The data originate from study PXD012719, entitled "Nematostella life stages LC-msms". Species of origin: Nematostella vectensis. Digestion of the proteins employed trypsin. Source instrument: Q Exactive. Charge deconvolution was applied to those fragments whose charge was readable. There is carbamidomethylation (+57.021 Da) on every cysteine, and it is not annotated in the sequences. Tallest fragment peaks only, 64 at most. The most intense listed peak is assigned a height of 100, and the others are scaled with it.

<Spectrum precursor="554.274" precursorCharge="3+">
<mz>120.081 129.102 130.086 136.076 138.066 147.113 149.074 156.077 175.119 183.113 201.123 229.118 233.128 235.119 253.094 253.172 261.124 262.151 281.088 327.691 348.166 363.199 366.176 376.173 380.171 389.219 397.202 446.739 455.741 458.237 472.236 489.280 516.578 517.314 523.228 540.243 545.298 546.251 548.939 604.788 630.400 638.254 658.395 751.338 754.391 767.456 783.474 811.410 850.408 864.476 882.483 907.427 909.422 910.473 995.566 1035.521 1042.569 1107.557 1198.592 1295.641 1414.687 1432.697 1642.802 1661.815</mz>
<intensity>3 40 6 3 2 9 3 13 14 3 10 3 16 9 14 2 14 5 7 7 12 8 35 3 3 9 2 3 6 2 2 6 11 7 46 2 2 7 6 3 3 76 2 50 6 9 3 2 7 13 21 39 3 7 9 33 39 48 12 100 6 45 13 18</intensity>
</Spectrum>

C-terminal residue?
Residue: arginine (R).

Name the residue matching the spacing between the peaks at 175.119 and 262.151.
They sit 87.032 apart, and that matches serine (S) (residue mass 87.032).

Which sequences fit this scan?
LDHPYKGVIDCTSR
Posterior probability: 99%
Could also be: none

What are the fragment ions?
imm. Y 136.076; y1+ 175.119; a2+ 201.123; b2+ 229.118; PY-CO internal 233.128; HP internal 235.119; DH internal 253.094; PY internal 261.124; y2+ 262.151; b3-H2O+ 348.166; y3+ 363.199; b3+ 366.176; y6++ 376.173; PYK internal 389.219; b7-H2O++ 397.202; b8-H2O++ 446.739; b8++ 455.741; y13+++ 516.578; y4+ 523.228; y5+ 638.254; PYKGVI internal 658.395; y6+ 751.338; b6+ 754.391; b7+ 811.410; y7+ 850.408; a8+ 882.483; y8+ 907.427; b8+ 910.473; y9+ 1035.521; y10+ 1198.592; y11+ 1295.641; y12-H2O+ 1414.687; y12+ 1432.697